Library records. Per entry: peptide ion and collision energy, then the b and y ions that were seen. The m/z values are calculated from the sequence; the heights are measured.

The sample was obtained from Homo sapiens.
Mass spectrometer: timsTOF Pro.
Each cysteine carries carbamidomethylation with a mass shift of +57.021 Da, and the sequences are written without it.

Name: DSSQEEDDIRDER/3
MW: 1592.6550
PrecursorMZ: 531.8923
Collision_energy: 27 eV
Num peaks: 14
288.148 30 y4++
304.162 36 y2+
344.690 47 y5++
402.204 23 y6++
419.188 33 y3+
459.717 41 y7++
524.239 4 y8++
547.199 36 b5+
588.760 32 y9++
652.789 56 y10++
688.374 19 y5+
696.305 100 y11++
803.401 18 y6+
1175.481 24 b10+

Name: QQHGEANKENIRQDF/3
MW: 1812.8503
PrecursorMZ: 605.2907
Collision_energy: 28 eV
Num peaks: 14
383.167 55 b7++
394.183 36 b3+
565.273 68 y4+
582.294 100 y9++
651.285 44 b6+
678.357 7 y5+
682.334 35 y11++
710.844 87 y12++
779.374 64 y13++
792.400 69 y6+
824.893 51 b14++
843.403 24 y14++
921.442 41 y7+
1049.537 62 y8+

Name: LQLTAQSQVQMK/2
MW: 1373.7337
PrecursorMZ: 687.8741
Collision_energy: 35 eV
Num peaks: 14
242.150 100 b2+
355.234 42 b3+
406.212 88 y3+
456.282 36 b4+
505.280 42 y4+
527.319 40 b5+
633.339 29 y5+
720.371 50 y6+
742.409 24 b7+
848.429 33 y7+
919.467 94 y8+
969.536 43 b9+
1020.514 50 y9+
1133.598 24 y10+

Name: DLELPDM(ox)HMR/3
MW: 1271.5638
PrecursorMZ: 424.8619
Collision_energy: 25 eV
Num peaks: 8
306.159 53 y2+
401.670 89 y6++
443.218 30 y3+
458.212 100 y7++
522.734 74 y8++
590.254 41 y4+
705.281 32 y5+
802.333 61 y6+

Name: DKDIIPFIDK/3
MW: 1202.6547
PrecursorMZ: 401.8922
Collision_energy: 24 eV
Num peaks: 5
359.156 87 b3+
375.224 100 y3+
472.240 79 b4+
585.324 50 b5+
619.345 52 y5+

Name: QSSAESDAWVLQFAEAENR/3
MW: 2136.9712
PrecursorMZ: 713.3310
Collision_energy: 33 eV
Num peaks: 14
418.204 52 y3+
418.698 40 y7++
489.242 61 y4+
590.242 35 b6+
618.284 70 y5+
689.321 100 y6+
705.269 72 b7+
776.306 52 b8+
836.390 35 y7+
962.385 32 b9+
964.448 37 y8+
1061.453 37 b10+
1077.532 40 y9+
1176.601 20 y10+

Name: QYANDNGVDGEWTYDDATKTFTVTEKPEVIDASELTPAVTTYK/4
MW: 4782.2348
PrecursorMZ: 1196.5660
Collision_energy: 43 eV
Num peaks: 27
292.129 100 b2+
310.176 58 y2+
363.166 77 b3+
390.219 57 y7++
411.224 58 y3+
477.209 45 b4+
512.271 31 y4+
561.806 72 y10++
592.236 42 b5+
611.340 94 y5+
706.279 25 b6+
763.301 29 b7+
779.430 87 y7+
862.369 44 b8+
880.477 41 y8+
977.396 57 b9+
981.525 34 y18++
993.562 17 y9+
1034.417 28 b10+
1046.046 38 y19++
1122.604 22 y10+
1196.504 19 b21++
1196.628 39 y22++
1209.636 14 y11+
1280.673 12 y12+
1296.562 30 b23++
1320.686 24 y24++

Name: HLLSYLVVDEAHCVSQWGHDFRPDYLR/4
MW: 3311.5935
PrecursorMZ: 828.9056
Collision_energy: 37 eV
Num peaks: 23
251.150 51 b2+
364.234 74 b3+
451.266 71 y3+
463.279 76 b8++
483.761 64 y7++
609.804 64 y9++
614.330 48 b5+
663.346 57 y5+
689.362 100 b12++
727.414 39 b6+
731.355 66 y11++
769.377 51 b13++
818.911 57 b14++
819.447 43 y6+
826.482 53 b7+
888.434 28 y14++
925.551 7 b8+
966.516 55 y7+
968.450 59 y15++
1036.979 7 y16++
1072.498 32 y17++
1137.019 44 y18++
1244.067 24 y20++

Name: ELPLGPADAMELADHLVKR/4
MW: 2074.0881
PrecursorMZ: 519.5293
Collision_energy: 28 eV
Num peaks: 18
303.214 39 y2+
402.282 34 y3+
419.748 100 y7++
515.366 80 y4+
540.812 39 y9++
606.332 42 y10++
607.345 35 b6+
652.425 55 y5+
678.382 11 b7+
699.364 41 y12++
767.452 15 y6+
783.409 52 y14++
811.920 45 y15++
838.489 40 y7+
868.462 29 y16++
951.573 46 y8+
1080.616 16 y9+
1282.694 31 y11+

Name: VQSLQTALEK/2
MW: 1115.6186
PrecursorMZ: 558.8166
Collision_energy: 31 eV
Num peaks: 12
228.134 18 b2+
276.155 34 y2+
315.166 25 b3+
389.239 33 y3+
460.277 38 y4+
556.309 26 b5+
561.324 37 y5+
689.383 44 y6+
728.394 21 b7+
802.467 25 y7+
889.499 100 y8+
1017.557 22 y9+

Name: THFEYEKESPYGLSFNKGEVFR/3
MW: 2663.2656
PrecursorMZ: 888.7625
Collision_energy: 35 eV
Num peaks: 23
239.114 43 b2+
386.182 44 b3+
421.256 28 y3+
515.225 19 b4+
532.738 69 b8++
542.283 68 y9++
598.825 62 y10++
607.320 34 y5+
627.336 66 y11++
678.288 39 b5+
735.415 45 y6+
757.394 55 y13++
791.365 84 b13++
807.331 52 b6+
834.881 6 b14++
849.458 32 y7+
929.478 13 y16++
994.000 48 y17++
996.526 100 y8+
1064.468 58 b8+
1083.558 20 y9+
1196.642 58 y10+
1213.587 61 y20++

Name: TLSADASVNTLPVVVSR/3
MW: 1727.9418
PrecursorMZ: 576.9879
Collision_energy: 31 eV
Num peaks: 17
215.139 17 b2+
328.708 24 y6++
361.219 8 y3+
385.250 2 y7++
460.288 27 y4+
488.235 9 b5+
559.272 4 b6+
559.356 13 y5+
646.304 13 b7+
656.409 100 y6+
745.373 12 b8+
769.493 14 y7+
859.416 12 b9+
870.541 8 y8+
960.463 9 b10+
984.584 6 y9+
1073.547 7 b11+